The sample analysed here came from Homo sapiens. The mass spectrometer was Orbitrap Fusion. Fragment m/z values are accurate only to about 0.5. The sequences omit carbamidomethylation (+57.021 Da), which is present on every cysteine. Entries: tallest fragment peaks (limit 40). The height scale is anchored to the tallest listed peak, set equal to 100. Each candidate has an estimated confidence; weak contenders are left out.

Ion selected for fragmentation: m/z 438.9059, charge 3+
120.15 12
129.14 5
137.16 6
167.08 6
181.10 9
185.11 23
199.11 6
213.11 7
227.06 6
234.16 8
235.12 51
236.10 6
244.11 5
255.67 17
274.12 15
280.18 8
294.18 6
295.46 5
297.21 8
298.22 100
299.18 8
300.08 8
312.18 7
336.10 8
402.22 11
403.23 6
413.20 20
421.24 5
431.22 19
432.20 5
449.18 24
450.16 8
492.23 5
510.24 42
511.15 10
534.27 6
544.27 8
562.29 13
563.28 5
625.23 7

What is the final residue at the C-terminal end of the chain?
R (arginine).

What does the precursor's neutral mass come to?
From (m/z − 1.00728) × 3 we get 1313.696 Da.

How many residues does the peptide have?
Length: 11 residues.

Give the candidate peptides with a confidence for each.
{"HPTLLQDPDLR[Label:13C(6)15N(4)]": "firm"}

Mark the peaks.
167.08	y1-H2O
185.11	y1
235.12	b2
255.67	y4²⁺
280.18	y2-H2O
298.22	y2
336.10	b3
413.20	y3
421.24	a4
431.22	b4-H2O
432.20	b4-H2O isotope
449.18	b4
450.16	b4 isotope
492.23	y4-H2O
510.24	y4
511.15	y4 isotope
544.27	b5-H2O
562.29	b5
563.28	b5 isotope
625.23	y5

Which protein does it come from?
Sorting nexin-2 (SNX2, O60749), residues 249 to 259.

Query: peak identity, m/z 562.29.
That peak, m/z 562.29, is b5: the first 5 residues (HPTLL), charge 1+.